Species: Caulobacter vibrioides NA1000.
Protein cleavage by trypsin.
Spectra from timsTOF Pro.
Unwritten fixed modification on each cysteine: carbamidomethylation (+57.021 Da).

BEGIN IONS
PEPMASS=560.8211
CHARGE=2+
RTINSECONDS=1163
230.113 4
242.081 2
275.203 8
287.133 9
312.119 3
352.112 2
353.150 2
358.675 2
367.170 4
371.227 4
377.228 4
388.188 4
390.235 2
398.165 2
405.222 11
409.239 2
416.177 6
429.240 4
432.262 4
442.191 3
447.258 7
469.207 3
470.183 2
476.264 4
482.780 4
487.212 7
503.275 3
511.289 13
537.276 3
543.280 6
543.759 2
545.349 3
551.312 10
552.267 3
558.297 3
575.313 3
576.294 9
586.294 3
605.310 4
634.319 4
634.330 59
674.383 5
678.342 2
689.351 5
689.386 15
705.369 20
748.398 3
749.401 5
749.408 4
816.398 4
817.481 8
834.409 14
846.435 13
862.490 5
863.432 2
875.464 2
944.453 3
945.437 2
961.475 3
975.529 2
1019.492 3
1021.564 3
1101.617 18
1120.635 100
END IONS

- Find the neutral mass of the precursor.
  The neutral mass is 1119.628 Da, from (m/z − 1.00728) × 2.

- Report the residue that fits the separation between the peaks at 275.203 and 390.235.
  Delta = 115.032; match: aspartate (D) (residue mass 115.027).

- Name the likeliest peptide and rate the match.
  VGFKIEGDKK
Confidence: 0.99

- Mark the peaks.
  275.20 = y2 | 390.24 = y3 | 447.26 = y4 | 576.29 = y5 | 689.39 = y6 | 817.48 = y7 | 409.24 = y7²⁺ | 482.78 = y8²⁺ | 1021.56 = y9 | 511.29 = y9²⁺ | 432.26 = b4 | 545.35 = b5 | 674.38 = b6 | 846.44 = b8 | 429.24 = y4-H2O | 558.30 = y5-H2O | 1120.64 = prec | 371.23 = KIE internal
Likely co-fragmented peptide: TGQEAPGLHPGG [z=2] - 230.11 = y3 | 287.13 = b3 | 416.18 = b4 | 487.21 = b5 | 537.28 = y6 | 634.33 = y7 | 705.37 = y8 | 834.41 = y9 | 1019.49 = y11